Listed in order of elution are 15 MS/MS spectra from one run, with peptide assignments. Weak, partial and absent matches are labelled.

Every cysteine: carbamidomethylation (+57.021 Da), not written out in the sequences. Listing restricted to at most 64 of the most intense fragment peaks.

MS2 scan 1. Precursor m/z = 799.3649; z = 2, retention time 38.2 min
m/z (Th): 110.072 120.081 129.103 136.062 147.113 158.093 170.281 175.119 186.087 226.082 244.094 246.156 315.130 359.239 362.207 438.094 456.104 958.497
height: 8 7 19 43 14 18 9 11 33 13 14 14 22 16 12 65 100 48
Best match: NAENISS[Phospho]QSVEIAR
Certainty: about even
Close rivals: NAENIS[Phospho]SQSVEIAR (less likely); NAENISSQS[Phospho]VEIAR (less likely)
The site of the modification is ambiguous.
Source protein: Uncharacterized protein YceH (yceH, O34833); Protein positions: 292-305; Neutral mass: 1596.715 Da
Annotation (first sequence): 175.119 (y1); 246.156 (y2); 359.239 (y3); 186.087 (b2); 315.130 (b3); 958.497 (y9-98); 158.093 (a2)

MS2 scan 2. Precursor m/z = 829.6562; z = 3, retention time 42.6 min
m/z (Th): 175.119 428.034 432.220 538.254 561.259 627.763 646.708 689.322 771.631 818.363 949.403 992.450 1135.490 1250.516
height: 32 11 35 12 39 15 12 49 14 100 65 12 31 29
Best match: IGETHEGAS[Phospho]QM[Oxidation]DWMEQEQER
Certainty: more likely than not
Close rivals: IGET[Phospho]HEGASQM[Oxidation]DWMEQEQER (less likely)
The site of the modification is ambiguous.
Source protein: Elongation factor G (fusA, P80868); Protein positions: 40-59; Neutral mass: 2485.947 Da
Annotation (first sequence): 175.119 (y1); 432.220 (y3); 561.259 (y4); 689.322 (y5); 818.363 (y6); 949.403 (y7); 1135.490 (y8); 1250.516 (y9); 992.450 (b10-98); 627.763 (b12-98^2)

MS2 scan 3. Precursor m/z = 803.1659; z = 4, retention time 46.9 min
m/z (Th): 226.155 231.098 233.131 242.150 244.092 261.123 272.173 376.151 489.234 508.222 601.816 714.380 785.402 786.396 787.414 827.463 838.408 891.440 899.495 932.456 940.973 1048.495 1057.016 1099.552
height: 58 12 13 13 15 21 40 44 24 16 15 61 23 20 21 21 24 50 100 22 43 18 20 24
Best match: GKPKPDYLISTEVSMYHVRAVKQGTYNQ
Certainty: about even
Neutral mass: 3208.634 Da
Annotation: 261.123 (y2); 838.408 (y7); 891.440 (y15^2); 940.973 (y16^2); 1099.552 (y19^2); 899.495 (b8); 244.092 (y2-17); 932.456 (y16-17^2); 226.155 (KP internal); 231.098 (TE internal); 376.151 (PDY internal); 489.234 (PDYL internal); 714.380 (PKPDYL internal)

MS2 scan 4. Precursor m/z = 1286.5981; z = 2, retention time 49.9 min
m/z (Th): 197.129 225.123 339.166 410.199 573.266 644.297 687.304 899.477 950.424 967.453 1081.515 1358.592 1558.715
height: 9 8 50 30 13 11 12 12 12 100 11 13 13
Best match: QLNAYGGIVVTAS[Phospho]HNPPEYNGYK
Certainty: about even
Close rivals: QLNAYGGIVVT[Phospho]ASHNPPEYNGYK (less likely)
The site of the modification is ambiguous.
Neutral mass: 2571.182 Da
Annotation (first sequence): 644.297 (y5); 967.453 (y8); 1081.515 (y9); 950.424 (y8-17); 1358.592 (y12-98); 1558.715 (y14-98); 225.123 (b2-17); 339.166 (b3-17); 410.199 (b4-17); 573.266 (b5-17); 687.304 (b7-17); 899.477 (b9-17)

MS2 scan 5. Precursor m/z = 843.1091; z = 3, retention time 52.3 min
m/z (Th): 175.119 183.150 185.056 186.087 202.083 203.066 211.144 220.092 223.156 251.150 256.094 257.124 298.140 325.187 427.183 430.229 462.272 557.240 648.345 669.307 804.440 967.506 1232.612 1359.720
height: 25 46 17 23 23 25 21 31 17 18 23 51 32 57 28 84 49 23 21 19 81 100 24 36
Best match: NAAYHIIEKKGATYYGVAMSLAR
Certainty: highly likely
PTMs: none; Molecular formula: C114H179N31O32S; Source protein: L-lactate dehydrogenase (ldh, P13714); Protein positions: 220-242; Neutral mass: 2526.305 Da
Annotation: 175.119 (y1); 648.345 (y6); 804.440 (y8); 967.506 (y9); 186.087 (b2); 257.124 (b3); 557.240 (b5)

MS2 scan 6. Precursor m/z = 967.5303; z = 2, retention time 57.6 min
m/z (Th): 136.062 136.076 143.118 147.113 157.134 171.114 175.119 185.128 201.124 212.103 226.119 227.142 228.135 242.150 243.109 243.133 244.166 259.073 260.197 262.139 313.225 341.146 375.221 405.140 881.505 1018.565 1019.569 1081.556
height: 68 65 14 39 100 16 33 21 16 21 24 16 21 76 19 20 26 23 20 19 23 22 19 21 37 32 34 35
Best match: AIGVSNFQVHHLEELLK
Certainty: highly likely
PTMs: none; Molecular formula: C88H140N24O25; Source protein: Glyoxal reductase (yvgN, O32210); Protein positions: 137-153; Neutral mass: 1933.046 Da
Annotation: 147.113 (y1); 260.197 (y2); 881.505 (y7); 1018.565 (y8); 185.128 (b2); 242.150 (b3); 157.134 (a2); 1019.569 (y8 M+1)

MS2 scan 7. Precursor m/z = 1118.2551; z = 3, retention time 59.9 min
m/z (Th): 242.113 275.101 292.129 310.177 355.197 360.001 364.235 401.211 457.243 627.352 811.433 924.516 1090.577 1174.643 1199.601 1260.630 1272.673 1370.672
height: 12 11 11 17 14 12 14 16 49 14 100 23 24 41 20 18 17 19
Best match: YQGGNNAGHTIKFDGITYKLHLIPSGIFYK
Certainty: about even
Neutral mass: 3351.743 Da
Annotation: 310.177 (y2); 457.243 (y3); 627.352 (y5); 811.433 (y7); 924.516 (y8); 292.129 (b2); 275.101 (b2-17); 242.113 (PSG internal); 355.197 (IPSG internal); 364.235 (LHL internal)

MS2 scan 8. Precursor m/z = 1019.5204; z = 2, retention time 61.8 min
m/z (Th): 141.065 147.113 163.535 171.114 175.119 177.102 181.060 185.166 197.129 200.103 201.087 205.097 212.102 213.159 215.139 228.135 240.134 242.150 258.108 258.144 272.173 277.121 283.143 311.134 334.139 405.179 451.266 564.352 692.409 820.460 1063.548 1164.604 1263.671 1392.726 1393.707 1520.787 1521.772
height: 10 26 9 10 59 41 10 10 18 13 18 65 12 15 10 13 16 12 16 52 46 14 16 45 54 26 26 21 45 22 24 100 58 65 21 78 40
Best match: GFEALGAEVTNEQGAIYLR
Certainty: almost certain
PTMs: none; Molecular formula: C90H140N24O30; Source protein: UDP-N-acetylglucosamine 1-carboxyvinyltransferase 2 (murAB, P19670); Protein positions: 129-147; Neutral mass: 2037.026 Da
Annotation: 175.119 (y1); 451.266 (y3); 564.352 (y4); 692.409 (y6); 820.460 (y7); 1063.548 (y9); 1164.604 (y10); 1263.671 (y11); 1392.726 (y12); 1520.787 (y14); 205.097 (b2); 334.139 (b3); 405.179 (b4); 177.102 (a2); 171.114 (LG internal); 201.087 (EA internal); 242.150 (ALG internal); 258.108 (EQ internal); 277.121 (FE internal)

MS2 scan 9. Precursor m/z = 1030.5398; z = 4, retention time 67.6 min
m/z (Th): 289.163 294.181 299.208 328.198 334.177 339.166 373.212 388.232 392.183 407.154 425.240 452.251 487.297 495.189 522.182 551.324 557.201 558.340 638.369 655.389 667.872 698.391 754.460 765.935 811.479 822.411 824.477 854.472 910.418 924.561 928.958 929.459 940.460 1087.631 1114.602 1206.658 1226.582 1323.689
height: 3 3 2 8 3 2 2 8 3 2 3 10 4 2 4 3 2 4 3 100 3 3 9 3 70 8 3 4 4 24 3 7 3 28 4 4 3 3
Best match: ITKAILHNENSILTVSTYLDGQYGADDVYIGVPAVVNR
Certainty: highly likely
PTMs: none; Molecular formula: C184H292N48O59; Source protein: L-lactate dehydrogenase (ldh, P13714); Protein positions: 243-280; Neutral mass: 4118.130 Da
Annotation: 289.163 (y2); 388.232 (y3); 487.297 (y4); 558.340 (y5); 655.389 (y6); 328.198 (y6^2); 754.460 (y7); 811.479 (y8); 924.561 (y9); 1087.631 (y10); 667.872 (b12^2); 824.477 (b15^2); 1206.658 (b22^2); 638.369 (y6-17); 765.935 (b14-18^2); 334.177 (YIG internal); 392.183 (YLD internal); 407.154 (YGAD internal)

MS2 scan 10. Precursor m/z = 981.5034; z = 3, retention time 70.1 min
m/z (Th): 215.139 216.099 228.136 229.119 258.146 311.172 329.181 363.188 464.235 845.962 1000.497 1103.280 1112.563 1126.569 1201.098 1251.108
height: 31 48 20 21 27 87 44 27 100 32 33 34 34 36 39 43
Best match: LTNLTGESKWYEMSIRIEDIVTSEK
Certainty: about even
Neutral mass: 2941.488 Da
Annotation: 363.188 (y3); 464.235 (y4); 1251.108 (y21^2); 215.139 (b2); 329.181 (b3); 258.146 (y2-18); 311.172 (b3-18); 1112.563 (b10-18); 216.099 (TN internal); 228.136 (NL internal); 229.119 (DI internal)

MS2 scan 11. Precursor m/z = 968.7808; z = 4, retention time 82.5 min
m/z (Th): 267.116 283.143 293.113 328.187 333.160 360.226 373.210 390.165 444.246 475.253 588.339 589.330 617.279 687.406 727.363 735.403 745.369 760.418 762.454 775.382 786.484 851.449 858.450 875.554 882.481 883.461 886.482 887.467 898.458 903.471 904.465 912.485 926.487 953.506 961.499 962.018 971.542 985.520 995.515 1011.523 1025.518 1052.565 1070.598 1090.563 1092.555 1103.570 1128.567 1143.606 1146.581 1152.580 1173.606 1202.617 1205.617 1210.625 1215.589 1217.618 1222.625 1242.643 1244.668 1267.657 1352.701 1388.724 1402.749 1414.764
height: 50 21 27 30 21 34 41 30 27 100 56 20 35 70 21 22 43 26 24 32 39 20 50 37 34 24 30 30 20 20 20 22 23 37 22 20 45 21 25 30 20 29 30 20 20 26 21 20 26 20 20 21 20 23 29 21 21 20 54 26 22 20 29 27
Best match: HVNKVALIGAGFVGSSYAFALINQGITDELVVIDVNK
Certainty: highly likely
PTMs: none; Molecular formula: C177H283N45O52; Source protein: L-lactate dehydrogenase (ldh, P13714); Protein positions: 4-40; Neutral mass: 3871.094 Da
Annotation: 360.226 (y3); 475.253 (y4); 588.339 (y5); 687.406 (y6); 786.484 (y7); 1143.606 (y10); 1244.668 (y11); 1414.764 (y13); 762.454 (b7); 875.554 (b8); 886.482 (b18^2); 995.515 (b20^2); 760.418 (b16-18^2); 328.187 (VID internal); 333.160 (GAGF internal)

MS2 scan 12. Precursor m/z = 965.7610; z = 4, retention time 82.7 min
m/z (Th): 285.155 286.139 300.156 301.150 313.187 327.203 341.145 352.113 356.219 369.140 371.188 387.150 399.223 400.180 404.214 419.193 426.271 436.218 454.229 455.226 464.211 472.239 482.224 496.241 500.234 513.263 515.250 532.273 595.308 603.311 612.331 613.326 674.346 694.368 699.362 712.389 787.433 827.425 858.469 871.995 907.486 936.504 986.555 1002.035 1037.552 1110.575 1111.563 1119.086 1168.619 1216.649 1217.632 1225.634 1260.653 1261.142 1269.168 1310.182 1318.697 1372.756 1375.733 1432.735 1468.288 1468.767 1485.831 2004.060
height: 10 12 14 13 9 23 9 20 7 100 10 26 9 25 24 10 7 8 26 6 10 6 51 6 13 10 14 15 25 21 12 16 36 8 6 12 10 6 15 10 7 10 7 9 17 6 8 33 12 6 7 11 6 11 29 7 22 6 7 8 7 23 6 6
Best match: EQEILVNVADIVSNVYAMESAVLRTEKAIAAQGAEK
Certainty: almost certain
PTMs: none; Molecular formula: C167H279N45O57S; Source protein: Probable acyl-CoA dehydrogenase (fadE, O32176); Protein positions: 486-521; Neutral mass: 3859.015 Da
Annotation: 404.214 (y4); 532.273 (y5); 603.311 (y6); 674.346 (y7); 787.433 (y8); 858.469 (y9); 986.555 (y10); 1216.649 (y12); 1372.756 (y13); 1485.831 (y14); 871.995 (y17^2); 936.504 (y18^2); 1002.035 (y19^2); 1037.552 (y20^2); 1119.086 (y21^2); 1168.619 (y22^2); 1225.634 (y23^2); 1269.168 (y24^2); 1318.697 (y25^2); 1432.735 (y27^2); 1468.288 (y28^2); 387.150 (b3); 500.234 (b4); 613.326 (b5); 712.389 (b6); 1111.563 (b10); 515.250 (y5-17); 1110.575 (y21-17^2); 1260.653 (y24-17^2); 1310.182 (y25-17^2); 369.140 (b3-18); 482.224 (b4-18); 595.308 (b5-18); 694.368 (b6-18); 907.486 (b8-18); 472.239 (a4); 285.155 (NVA internal); 286.139 (VAD internal); 300.156 (ADI internal); 301.150 (VSN internal); 313.187 (VNV internal); 327.203 (LVN internal); 356.219 (EIL internal); 399.223 (VADI internal); 400.180 (NVAD internal); 426.271 (LVNV internal); 464.211 (SNVY internal)

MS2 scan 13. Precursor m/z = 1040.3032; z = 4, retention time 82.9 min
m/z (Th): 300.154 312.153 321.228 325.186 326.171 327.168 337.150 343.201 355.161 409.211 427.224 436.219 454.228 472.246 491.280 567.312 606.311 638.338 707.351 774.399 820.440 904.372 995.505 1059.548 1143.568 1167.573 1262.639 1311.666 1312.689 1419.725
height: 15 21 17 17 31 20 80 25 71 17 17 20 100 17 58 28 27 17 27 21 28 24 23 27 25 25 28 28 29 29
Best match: EAATVIIATPVEQTLVMLEELAHSGIEHELLITDVGSTK
Certainty: about even
Neutral mass: 4157.184 Da
Annotation: 491.280 (y5); 606.311 (y6); 707.351 (y7); 820.440 (y8); 1312.689 (y12); 472.246 (b5); 355.161 (b4-18); 454.228 (b5-18); 567.312 (b6-18); 300.154 (GIE internal); 326.171 (PVE internal)

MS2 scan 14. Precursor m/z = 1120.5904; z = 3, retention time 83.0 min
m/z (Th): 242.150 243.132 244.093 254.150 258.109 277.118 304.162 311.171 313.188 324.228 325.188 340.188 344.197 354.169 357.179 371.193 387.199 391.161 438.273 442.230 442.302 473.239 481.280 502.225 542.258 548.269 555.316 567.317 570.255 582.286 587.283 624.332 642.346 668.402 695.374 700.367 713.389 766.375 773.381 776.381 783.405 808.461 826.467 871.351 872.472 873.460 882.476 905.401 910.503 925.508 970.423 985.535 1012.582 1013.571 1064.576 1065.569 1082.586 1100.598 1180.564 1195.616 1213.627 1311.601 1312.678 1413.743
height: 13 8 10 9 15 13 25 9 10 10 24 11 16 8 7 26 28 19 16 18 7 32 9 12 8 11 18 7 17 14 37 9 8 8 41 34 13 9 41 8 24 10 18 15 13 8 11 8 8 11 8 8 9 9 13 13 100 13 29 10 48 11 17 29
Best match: IALQELSAPLIPVFENITVMPLVGTIDT[Phospho]ER
Certainty: highly likely
PTMs: phosphorylation on T28; Molecular formula: C149H248N35O48PS; Source protein: RsbT co-antagonist protein RsbRA (rsbRA, P42409); Protein positions: 144-173; Neutral mass: 3358.749 Da
Annotation: 304.162 (y2); 871.351 (y7); 970.423 (y8); 542.258 (y9^2); 1180.564 (y10); 1311.601 (y11); 555.316 (b5); 668.402 (b6); 826.467 (b8); 387.199 (y3-98); 502.225 (y4-98); 773.381 (y7-98); 985.535 (y9-98); 1082.586 (y10-98); 1213.627 (y11-98); 1312.678 (y12-98); 1413.743 (y13-98); 808.461 (b8-18); 242.150 (LQ internal); 243.132 (EL internal); 244.093 (EN internal); 258.109 (QE internal); 277.118 (FE internal); 313.188 (ALQ internal); 324.228 (PLI internal); 344.197 (PVF internal); 357.179 (ENI internal); 371.193 (LQE internal); 391.161 (FEN internal); 442.230 (ALQE internal); 473.239 (PVFE internal); 587.283 (PVFEN internal); 700.367 (PVFENI internal)

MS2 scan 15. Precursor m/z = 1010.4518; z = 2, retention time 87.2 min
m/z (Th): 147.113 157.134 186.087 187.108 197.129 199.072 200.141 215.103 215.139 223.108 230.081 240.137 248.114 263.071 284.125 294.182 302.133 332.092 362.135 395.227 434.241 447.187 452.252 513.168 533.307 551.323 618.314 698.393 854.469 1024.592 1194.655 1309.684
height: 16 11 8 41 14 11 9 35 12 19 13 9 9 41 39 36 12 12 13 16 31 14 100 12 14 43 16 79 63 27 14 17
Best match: SVKDGDMDSAQQTFDTFK
Certainty: about even
Neutral mass: 2018.889 Da
Annotation: 147.113 (y1); 294.182 (y2); 395.227 (y3); 187.108 (b2)

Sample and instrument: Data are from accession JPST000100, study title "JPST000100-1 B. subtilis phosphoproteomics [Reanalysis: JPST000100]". The material is from Bacillus subtilis. Sample conditions: extract: phosphopeptide enrichment. Protein cleavage by trypsin. Instrument of acquisition: TripleTOF 5600.